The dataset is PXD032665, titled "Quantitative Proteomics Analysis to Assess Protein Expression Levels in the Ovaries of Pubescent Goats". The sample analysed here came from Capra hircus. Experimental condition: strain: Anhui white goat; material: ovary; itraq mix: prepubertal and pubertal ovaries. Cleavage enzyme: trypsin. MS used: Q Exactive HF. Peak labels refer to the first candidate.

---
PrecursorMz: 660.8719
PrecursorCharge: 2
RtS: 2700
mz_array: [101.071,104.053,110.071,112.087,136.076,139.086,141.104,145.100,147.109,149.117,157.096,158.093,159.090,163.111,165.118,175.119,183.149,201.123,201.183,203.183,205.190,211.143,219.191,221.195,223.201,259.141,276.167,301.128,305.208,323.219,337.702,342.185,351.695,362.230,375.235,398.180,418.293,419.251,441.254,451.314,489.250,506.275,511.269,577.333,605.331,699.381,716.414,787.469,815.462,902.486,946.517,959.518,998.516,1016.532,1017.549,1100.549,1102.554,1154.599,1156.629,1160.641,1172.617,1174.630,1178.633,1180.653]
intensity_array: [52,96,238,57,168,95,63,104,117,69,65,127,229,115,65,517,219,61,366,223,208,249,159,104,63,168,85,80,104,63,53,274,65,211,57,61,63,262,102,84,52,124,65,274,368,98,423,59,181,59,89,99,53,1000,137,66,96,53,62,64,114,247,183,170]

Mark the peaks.
104.053	imm M
112.087	imm R-NH3
158.093	y1-NH3
159.090	imm W
175.119	y1
259.141	y2-NH3
276.167	y2
342.185	internal-PIM
362.230	b1
375.235	y3
419.251	b2
441.254	internal-PIMV
489.250	y4-NH3
506.275	y4
577.333	a3
605.331	b3
699.381	y6-NH3
716.414	y6
815.462	b5
902.486	y7
946.517	b6
959.518	y8

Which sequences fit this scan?
(+304.21)-GGWPIMVTR 0.99